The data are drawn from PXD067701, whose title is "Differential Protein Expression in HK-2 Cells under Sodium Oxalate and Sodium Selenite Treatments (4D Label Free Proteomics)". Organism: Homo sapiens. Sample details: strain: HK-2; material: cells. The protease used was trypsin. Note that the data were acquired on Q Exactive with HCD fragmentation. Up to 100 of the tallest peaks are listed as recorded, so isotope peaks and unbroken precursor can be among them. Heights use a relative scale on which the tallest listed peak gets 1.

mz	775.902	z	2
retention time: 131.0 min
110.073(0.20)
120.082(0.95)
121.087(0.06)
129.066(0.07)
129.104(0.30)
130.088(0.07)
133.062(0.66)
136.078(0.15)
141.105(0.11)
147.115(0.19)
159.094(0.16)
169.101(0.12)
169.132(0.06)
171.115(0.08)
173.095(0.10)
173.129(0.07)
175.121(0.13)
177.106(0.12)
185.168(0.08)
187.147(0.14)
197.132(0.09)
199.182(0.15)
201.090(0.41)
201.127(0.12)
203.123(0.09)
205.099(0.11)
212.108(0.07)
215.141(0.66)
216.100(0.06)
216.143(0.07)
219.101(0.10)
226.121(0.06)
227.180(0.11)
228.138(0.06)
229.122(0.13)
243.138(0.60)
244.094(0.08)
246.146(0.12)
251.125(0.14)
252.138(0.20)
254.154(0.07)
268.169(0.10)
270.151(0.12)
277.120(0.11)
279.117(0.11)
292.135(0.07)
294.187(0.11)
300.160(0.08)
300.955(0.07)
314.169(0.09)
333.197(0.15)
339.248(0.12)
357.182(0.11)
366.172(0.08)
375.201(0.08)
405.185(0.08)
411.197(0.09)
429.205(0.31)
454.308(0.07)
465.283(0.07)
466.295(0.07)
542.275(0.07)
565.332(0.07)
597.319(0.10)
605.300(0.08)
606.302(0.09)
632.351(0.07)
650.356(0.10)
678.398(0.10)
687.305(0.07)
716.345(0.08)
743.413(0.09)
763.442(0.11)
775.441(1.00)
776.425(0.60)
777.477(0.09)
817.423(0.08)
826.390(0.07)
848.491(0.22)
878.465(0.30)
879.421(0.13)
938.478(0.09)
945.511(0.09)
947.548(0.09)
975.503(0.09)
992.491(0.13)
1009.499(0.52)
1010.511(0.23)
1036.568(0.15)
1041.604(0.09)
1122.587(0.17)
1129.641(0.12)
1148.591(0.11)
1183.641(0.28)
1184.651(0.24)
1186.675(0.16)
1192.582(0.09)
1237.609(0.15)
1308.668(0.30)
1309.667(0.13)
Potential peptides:
#1 LEADIMDINEIFK | 99%
Elemental formula: C69H111N15O23S
Calculated monoisotopic mass: 1549.7698 Da
Explained intensity: 36%
Backbone bonds with an ion: 9 of 12
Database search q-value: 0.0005
Protein's organism: Homo sapiens
Observed mass: 1549.789 Da
Residues whose order the peaks leave open: L1-E2, N9-I11
Marked peaks: y1 147.115, y2 294.187, y5 650.356, y6 763.442, y7 878.465, y8 1009.499, y9 1122.587, y10 1237.609, y11 1308.668, b2 243.138, b3 314.169, b4 429.205, b5 542.275, y1-H2O 129.104, y1-NH3 130.088, y5-H2O 632.351, y8-NH3 992.491, b4-H2O 411.197, a2 215.141, int(INE) 357.182, immonium F 120.082, immonium F 13C 121.087, a2 13C 216.143, y8 13C 1010.511, y11 13C 1309.667